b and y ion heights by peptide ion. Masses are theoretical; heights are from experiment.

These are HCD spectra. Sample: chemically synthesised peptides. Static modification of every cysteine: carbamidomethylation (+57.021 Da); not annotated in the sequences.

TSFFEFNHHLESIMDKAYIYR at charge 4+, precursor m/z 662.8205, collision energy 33
175.119,26 = y1
189.087,61 = b2
336.155,9 = b3
338.182,15 = y2
407.235,30 = y6++
451.266,24 = y3
464.748,7 = y7++
530.268,17 = y8++
586.810,11 = y9++
592.635,11 = y14+++
614.330,88 = y4
630.649,9 = y15+++
679.672,32 = y16+++
685.367,100 = y5
694.848,16 = y11++
722.686,49 = y17+++
751.390,24 = y12++
771.709,92 = y18+++
813.462,33 = y6
819.919,35 = y13++
820.732,57 = y19+++
849.742,12 = y20+++
888.448,23 = y14++
928.489,48 = y7
945.470,16 = y15++
1019.004,14 = y16++
1059.529,32 = y8
1083.526,9 = y17++
1157.060,9 = y18++
1259.645,16 = y10
1388.688,8 = y11
1501.772,6 = y12

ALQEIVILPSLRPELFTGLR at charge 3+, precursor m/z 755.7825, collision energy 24
175.119,2 = y1
313.187,20 = b3
442.230,17 = b4
555.314,11 = b5
654.382,8 = b6
693.399,65 = y12++
749.941,54 = y13++
767.466,5 = b7
806.483,85 = y14++
856.017,100 = y15++
912.559,58 = y16++
932.520,2 = y8
977.080,46 = y17++

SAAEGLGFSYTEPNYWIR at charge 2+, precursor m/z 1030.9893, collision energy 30
159.076,10 = b2
175.119,12 = y1
230.114,14 = b3
288.203,10 = y2
359.156,6 = b4
416.178,14 = b5
474.282,19 = y3
529.262,11 = b6
586.283,7 = b7
637.346,5 = y4
733.352,7 = b8
751.389,4 = y5
820.384,2 = b9
823.404,2 = y13++
848.441,100 = y6
977.484,27 = y7
1078.532,50 = y8
1241.595,47 = y9
1328.627,85 = y10
1475.695,31 = y11
1532.717,80 = y12
1645.801,7 = y13
1702.822,13 = y14

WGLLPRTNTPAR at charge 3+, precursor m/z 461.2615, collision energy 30
175.119,5 = y1
244.108,5 = b2
343.209,2 = y3
357.192,2 = b3
408.228,1 = y7++
444.257,1 = y4
456.754,29 = y8++
513.296,25 = y9++
558.299,1 = y5
569.838,25 = y10++
598.349,100 = y11++
659.347,2 = y6

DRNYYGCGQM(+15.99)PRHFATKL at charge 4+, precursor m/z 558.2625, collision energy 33
132.102,8 = y1
260.197,15 = y2
272.135,4 = b2
275.124,1 = b4++
290.179,1 = y5++
356.656,1 = b5++
358.708,1 = y6++
361.245,8 = y3
385.167,2 = b6++
386.178,34 = b3
415.557,1 = y10+++
432.282,5 = y4
434.564,2 = y11+++
436.759,1 = y7++
485.285,7 = y8++
487.908,4 = y12+++
506.915,2 = y13+++
549.242,100 = b4
558.803,25 = y9++
579.350,3 = y5
622.832,2 = y10++
651.343,21 = y11++
712.305,12 = b5
716.409,2 = y6
731.358,9 = y12++
757.817,1 = b12++
759.869,28 = y13++
769.326,14 = b6
826.346,1 = b13++
841.401,2 = y14++
872.510,1 = y7
929.357,1 = b7
969.563,3 = y8
1116.598,1 = y9

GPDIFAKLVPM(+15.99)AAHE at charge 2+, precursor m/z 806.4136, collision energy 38
148.060,10 = y1
155.081,14 = b2
270.108,100 = b3
285.119,56 = y2
356.156,12 = y3
383.193,10 = b4
427.194,8 = y4
530.261,4 = b5
574.229,2 = y5
601.298,5 = b6
671.282,32 = y6
729.393,3 = b7
770.350,4 = y7
842.477,10 = b8
883.434,3 = y8
941.545,6 = b9
1011.529,2 = y9
1038.598,4 = b10
1082.566,2 = y10

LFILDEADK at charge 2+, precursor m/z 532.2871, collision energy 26
147.113,1 = y1
261.160,53 = b2
262.140,1 = y2
333.177,2 = y3
374.244,10 = b3
402.211,5 = y7++
462.219,5 = y4
475.745,3 = y8++
487.328,1 = b4
577.246,18 = y5
602.355,1 = b5
690.330,47 = y6
803.415,100 = y7
950.483,17 = y8

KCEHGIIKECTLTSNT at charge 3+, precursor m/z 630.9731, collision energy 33
120.066,100 = y1
234.108,28 = y2
278.121,9 = b4++
289.133,13 = b2
306.632,24 = b5++
321.140,8 = y3
363.174,28 = b6++
418.175,13 = b3
419.716,11 = b7++
483.763,7 = b8++
527.248,13 = y9++
548.284,28 = b9++
555.234,48 = b4
612.256,35 = b5
628.300,16 = b10++
678.824,50 = b11++
725.340,74 = b6
735.366,58 = b12++
785.889,31 = b13++
829.405,24 = b14++
838.424,87 = b7
886.427,19 = b15++
966.519,12 = b8
1095.562,6 = b9